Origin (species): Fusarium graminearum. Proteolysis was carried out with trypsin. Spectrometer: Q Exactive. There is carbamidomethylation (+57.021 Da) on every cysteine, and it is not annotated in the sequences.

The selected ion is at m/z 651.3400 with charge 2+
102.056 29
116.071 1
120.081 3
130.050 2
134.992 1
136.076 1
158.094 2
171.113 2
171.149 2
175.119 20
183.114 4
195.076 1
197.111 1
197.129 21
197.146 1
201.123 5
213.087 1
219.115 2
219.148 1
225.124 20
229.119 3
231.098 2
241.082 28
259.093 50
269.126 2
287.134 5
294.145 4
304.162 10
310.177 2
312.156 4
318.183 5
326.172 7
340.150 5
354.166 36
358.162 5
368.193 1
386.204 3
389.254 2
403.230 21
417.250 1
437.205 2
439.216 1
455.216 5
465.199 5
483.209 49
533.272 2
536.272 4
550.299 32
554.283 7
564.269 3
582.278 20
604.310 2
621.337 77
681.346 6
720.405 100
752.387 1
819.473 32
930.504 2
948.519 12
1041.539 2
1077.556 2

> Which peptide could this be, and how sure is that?
[Gln->pyro-Glu]-QLEEVVAFVER
Probability: 0.99

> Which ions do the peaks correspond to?
y6 at 720.405 | y5 at 621.337 | int. EE at 259.093 | b4 at 483.209 | b3 at 354.166 | y4 at 550.299 | y7 at 819.473 | imm(E) at 102.056 | int. EE-H2O at 241.082 | a2 at 197.129 | y3 at 403.230 | y1 at 175.119 | b2 at 225.124 | b5 at 582.278 | y8 at 948.519 | y2 at 304.162 | a3 at 326.172 | a5 at 554.283 | b6 at 681.346 | a4 at 455.216 | int. EEV-H2O at 340.150 | b4-H2O at 465.199 | y2-NH3 at 287.134 | int. EV-CO at 201.123 | int. EEV at 358.162 | int. VAF at 318.183 | int. EV at 229.119 | y3-NH3 at 386.204 | imm(F) at 120.081 | b5-H2O at 564.269 | y8-H2O at 930.504 | y5-NH3 at 604.310 | int. EE-CO at 231.098 | y4-NH3 at 533.272 | int. VA at 171.113 | int. AF at 219.115 | y1-NH3 at 158.094 | y9 at 1077.556 | b7 at 752.387 | int. VVAF at 417.250

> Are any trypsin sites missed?
None were missed.

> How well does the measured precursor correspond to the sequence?
Calculation gives m/z 651.3404, hence an error of -0.7 ppm.

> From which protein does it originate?
Amidohydrolase-related domain-containing protein (FUG_LOCUS35168, A0A2H3FFR5, Gibberella zeae), residues 191 to 201.